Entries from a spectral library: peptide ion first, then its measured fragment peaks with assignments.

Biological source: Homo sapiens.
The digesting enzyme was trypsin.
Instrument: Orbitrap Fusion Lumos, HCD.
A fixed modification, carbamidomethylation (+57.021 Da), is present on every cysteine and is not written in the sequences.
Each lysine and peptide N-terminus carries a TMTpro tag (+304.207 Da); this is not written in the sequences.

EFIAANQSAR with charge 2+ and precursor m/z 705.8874
138.846	2	?
138.957	2	?
139.068	2	?
139.515	2	?
139.626	2	?
158.092	3	y1-NH3
175.119	16	y1
178.404	10	?
178.411	27	?
186.087	2	?
230.170	6	?
232.176	3	?
243.108	2	?
246.156	4	y2
257.124	2	internal-AAN
305.214	3	intact tag
316.161	3	y3-NH3
333.188	4	y3
383.227	5	?
406.262	4	a1
434.257	17	b1
444.220	2	y4-NH3
461.246	4	y4
553.330	3	a2
558.263	5	y5-NH3
575.290	3	y5
581.325	16	b2
583.312	2	?
646.326	6	y6
666.415	3	a3
684.875	2	?
694.409	18	b3
696.881	5	precursor-H2O++
700.338	2	y7-NH3
717.364	13	y7
765.447	13	b4
830.447	9	y8
836.483	14	b5
950.526	7	b6
960.488	2	y9-NH3
977.515	33	y9
1078.584	3	b7
1088.547	2	?
1106.557	7	?
1147.604	2	b8-H2O
1160.571	2	?
1163.582	2	?
1165.614	3	b8
1178.593	6	?
1181.602	11	?
1231.610	4	?
1232.606	12	?
1235.615	7	?
1238.623	12	?
1248.632	17	?
1249.630	78	?
1250.630	100	?
1253.640	53	?
1255.647	92	?
1277.625	3	?
1278.625	5	?
1279.630	6	?
1283.641	6	?
1285.648	3	?
Assignment confidence: 0.99

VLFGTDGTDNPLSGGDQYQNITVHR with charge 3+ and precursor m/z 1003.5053
175.119	20	y1
178.400	4	?
178.404	32	?
178.410	100	?
178.416	5	?
183.149	14	internal-PL-CO
211.144	4	internal-PL
256.093	4	?
298.176	5	internal-PLS
305.214	4	intact tag
312.178	23	y2
376.288	7	a1
389.130	4	internal-DGTD
404.283	32	b1
411.246	12	y3
451.320	5	?
512.294	32	y4
517.367	32	b2
527.246	5	internal-PLSGGD
539.299	4	?
548.304	7	?
596.813	7	?
625.378	8	y5
631.822	6	?
636.441	4	a3
653.834	5	?
654.334	7	?
662.838	4	?
664.436	35	b3
711.365	5	?
721.457	16	b4
737.856	3	y13++
738.356	5	y13++ isotope
739.421	17	y6
759.393	5	?
822.505	17	b5
834.416	3	y15-NH3++
842.923	8	y15++
843.425	12	y15++ isotope
867.480	17	y7
937.532	24	b6
994.552	13	b7
1030.542	16	y8
1095.601	8	b8
1141.577	8	y9-NH3
1158.600	23	y9
1192.617	4	b9-H2O
1210.628	26	b9
1273.627	10	y10
1296.675	4	a10
1306.661	5	b10-H2O
1307.651	6	b10-NH3
1324.670	47	b10
1330.649	17	y11
1387.670	41	y12
1456.692	4	y13-H2O
1457.682	9	y13-NH3
1474.702	59	y13
1534.812	3	b12
1535.807	4	b12 isotope
1587.785	9	y14
1588.788	10	y14 isotope
1684.839	17	y15
1821.201	5	?
Assignment confidence: 0.99

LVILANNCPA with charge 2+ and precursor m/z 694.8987
110.071	7	?
120.081	9	?
136.076	7	?
178.086	5	?
178.407	97	?
178.413	13	?
187.108	100	y2
203.103	13	?
212.066	5	?
226.119	4	?
229.093	10	internal-NN
230.170	6	?
275.081	5	internal-NC
283.104	8	?
300.130	4	internal-ANN
305.215	7	intact tag
323.225	4	?
329.128	4	y3-H2O
334.140	4	?
347.138	11	y3
372.271	7	?
389.124	4	internal-NNC
390.305	6	a1
396.189	3	?
407.791	4	?
418.299	30	b1
451.320	19	?
464.320	5	?
467.770	11	?
473.305	6	?
481.767	5	?
489.373	4	a2
510.278	6	?
517.367	57	b2
521.833	5	?
544.788	8	?
576.296	9	?
586.389	20	?
588.379	4	?
590.293	14	?
593.335	4	?
601.848	8	?
602.457	5	a3
604.400	4	?
625.297	4	?
630.452	97	b3
639.340	4	?
646.835	5	?
660.315	5	?
689.426	6	?
733.442	9	?
742.442	3	?
743.535	62	b4
804.479	5	?
814.572	32	b5
824.448	4	?
928.615	18	b6
1042.657	11	b7
1067.688	5	?
1174.689	7	a8
1202.686	4	b8
1227.490	4	?
1231.501	4	?
1233.506	5	?
Assignment confidence: 0.99

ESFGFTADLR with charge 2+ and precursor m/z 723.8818
120.081	2	Imm-F
156.113	2	?
158.092	2	y1-NH3
175.119	12	y1
178.408	22	?
230.170	3	?
233.180	1	?
270.192	1	y2-H2O
271.176	5	y2-NH3
288.119	1	internal-TAD
288.203	100	y2
305.214	2	intact tag
386.204	2	y3-NH3
403.230	1	y3
406.262	2	a1
434.257	10	b1
478.247	2	?
487.251	1	?
521.290	4	b2
575.316	1	y5
640.363	2	a3
668.358	4	b3
714.877	2	precursor-H2O++
779.403	3	y7
844.453	2	a5
872.447	7	b5
926.472	2	y8
955.482	1	b6-H2O
973.494	3	b6
1013.504	12	y9
1026.522	1	b7-H2O
1044.532	3	b7
1141.546	1	b8-H2O
1142.548	2	?
1159.558	30	b8
1199.564	1	?
1214.580	2	?
1217.590	4	?
1267.602	2	?
1268.595	4	?
1271.605	1	?
1272.616	4	?
1274.613	3	?
1284.620	6	?
1285.618	27	?
1286.617	29	?
1289.628	17	?
1290.631	22	?
1291.635	29	?
1313.611	1	?
1317.625	1	?
1318.628	1	?
1320.632	1	?
1321.634	1	?
Assignment confidence: 0.99